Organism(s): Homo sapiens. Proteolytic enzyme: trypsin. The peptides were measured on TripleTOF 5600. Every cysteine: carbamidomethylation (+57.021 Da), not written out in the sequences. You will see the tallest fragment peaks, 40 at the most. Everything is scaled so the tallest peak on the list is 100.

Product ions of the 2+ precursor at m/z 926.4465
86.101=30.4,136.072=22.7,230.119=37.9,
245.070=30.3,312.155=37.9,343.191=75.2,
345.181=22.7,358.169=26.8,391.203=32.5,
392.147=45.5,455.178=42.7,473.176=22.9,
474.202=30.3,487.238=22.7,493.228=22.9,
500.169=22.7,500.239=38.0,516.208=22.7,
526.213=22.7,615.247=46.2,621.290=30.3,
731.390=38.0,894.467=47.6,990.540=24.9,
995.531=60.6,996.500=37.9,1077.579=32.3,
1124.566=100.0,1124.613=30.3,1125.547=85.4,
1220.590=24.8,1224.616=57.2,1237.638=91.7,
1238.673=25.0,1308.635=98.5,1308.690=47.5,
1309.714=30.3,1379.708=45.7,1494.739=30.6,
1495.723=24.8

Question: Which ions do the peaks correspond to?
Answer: y(9) 1124.566; y(10) 1237.638; y(8) 995.531; y(7) 894.467; y(11) 1308.690; y(12) 1379.708; b(4)-H2O 455.178; y(6) 731.390; y(13) 1494.739; b(5)-H2O 526.213

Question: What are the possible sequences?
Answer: {"EDIDAAIETYNLLSER": 0.99}

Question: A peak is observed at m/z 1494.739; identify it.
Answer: The m/z 1494.739 peak is y(13), meaning the last 13 residues (DAAIETYNLLSER), charge 1+.

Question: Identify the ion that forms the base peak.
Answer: At m/z 1124.566 the ion is y(9), which denotes the last 9 residues (ETYNLLSER), charge 1+.